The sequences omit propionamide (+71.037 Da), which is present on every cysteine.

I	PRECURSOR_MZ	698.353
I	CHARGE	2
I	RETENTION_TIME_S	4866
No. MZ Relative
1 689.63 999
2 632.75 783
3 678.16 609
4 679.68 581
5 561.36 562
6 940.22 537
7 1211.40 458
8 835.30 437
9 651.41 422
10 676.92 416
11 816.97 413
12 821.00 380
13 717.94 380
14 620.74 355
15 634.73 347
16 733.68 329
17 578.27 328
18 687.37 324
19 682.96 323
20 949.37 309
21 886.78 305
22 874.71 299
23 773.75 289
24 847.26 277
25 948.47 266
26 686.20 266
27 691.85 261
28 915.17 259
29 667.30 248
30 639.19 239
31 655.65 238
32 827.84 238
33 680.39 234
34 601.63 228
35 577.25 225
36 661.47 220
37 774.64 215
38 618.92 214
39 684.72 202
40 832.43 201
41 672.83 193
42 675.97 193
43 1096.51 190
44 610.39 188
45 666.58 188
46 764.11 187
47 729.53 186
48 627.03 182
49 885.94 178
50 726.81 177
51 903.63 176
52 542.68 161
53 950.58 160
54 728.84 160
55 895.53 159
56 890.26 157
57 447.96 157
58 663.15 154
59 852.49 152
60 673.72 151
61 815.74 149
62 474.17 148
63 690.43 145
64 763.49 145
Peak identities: y5 (561.36), b6 (663.15), prec-H2O(2+) (689.63), y7 (733.68), b8 (835.30), b9 (948.47), y9 (949.37), y10 (1096.51), y11 (1211.40)
Interpretation: IADFSETALDSVK (confidence 99%)
Molecular formula: C61H98N14O23 | Share of listed intensity explained: 20% | Cleavages seen: 6 of 12 | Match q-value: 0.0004

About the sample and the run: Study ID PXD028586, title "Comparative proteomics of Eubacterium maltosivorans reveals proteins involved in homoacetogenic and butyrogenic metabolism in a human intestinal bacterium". The sample under study is from Eubacterium maltosivorans. Cells harvested at late exponential phase; in-stage-tip preparation with DTT reduction, acrylamide alkylation, on-tip trypsin digestion on C18 membranes; nanoLC-MS/MS on an LTQ-Orbitrap XL. Recorded for this sample: material: cells; time: late exponential phase. Digestion protease: trypsin. Fragmentation | CID. MS2 resolution: low (0.5 m/z tolerance).